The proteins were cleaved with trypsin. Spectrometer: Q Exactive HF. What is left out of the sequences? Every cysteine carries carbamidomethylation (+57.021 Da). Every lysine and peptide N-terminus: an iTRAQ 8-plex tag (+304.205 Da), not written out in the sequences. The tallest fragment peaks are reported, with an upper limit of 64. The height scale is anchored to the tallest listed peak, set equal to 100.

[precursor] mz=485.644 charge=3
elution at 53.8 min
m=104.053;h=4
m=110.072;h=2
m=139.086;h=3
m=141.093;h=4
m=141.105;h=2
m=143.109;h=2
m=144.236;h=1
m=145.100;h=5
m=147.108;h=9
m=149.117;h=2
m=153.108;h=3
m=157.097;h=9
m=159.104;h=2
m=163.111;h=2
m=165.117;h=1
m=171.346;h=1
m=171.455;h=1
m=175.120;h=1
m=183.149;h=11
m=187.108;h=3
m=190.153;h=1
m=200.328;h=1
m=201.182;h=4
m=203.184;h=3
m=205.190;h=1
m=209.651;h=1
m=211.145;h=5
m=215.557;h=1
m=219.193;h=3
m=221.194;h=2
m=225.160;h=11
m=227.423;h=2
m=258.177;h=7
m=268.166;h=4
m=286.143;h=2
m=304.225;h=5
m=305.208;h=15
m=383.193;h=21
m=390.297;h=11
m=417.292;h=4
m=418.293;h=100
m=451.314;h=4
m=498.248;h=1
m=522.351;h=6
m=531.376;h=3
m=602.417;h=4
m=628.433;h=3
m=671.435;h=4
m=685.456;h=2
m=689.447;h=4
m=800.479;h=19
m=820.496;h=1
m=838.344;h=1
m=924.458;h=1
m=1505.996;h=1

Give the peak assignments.
m/z 104.053: immonium M
m/z 305.208: intact tag
m/z 390.297: a1
m/z 418.293: b1
m/z 451.314: y1
m/z 522.351: y2
m/z 531.376: b2
m/z 602.417: b3
m/z 671.435: b4-H2O
m/z 689.447: b4

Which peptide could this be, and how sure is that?
LLASMLAK [99%]

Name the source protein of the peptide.
Ribose-phosphate pyrophosphokinase N-terminal domain-containing protein (A0A8C2PFZ2), residues 223 to 230; the same sequence is also encoded elsewhere (other genes: 3).

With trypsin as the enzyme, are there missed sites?
It has none.

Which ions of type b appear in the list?
b1, b2, b3 and b4.

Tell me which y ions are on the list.
y1 and y2.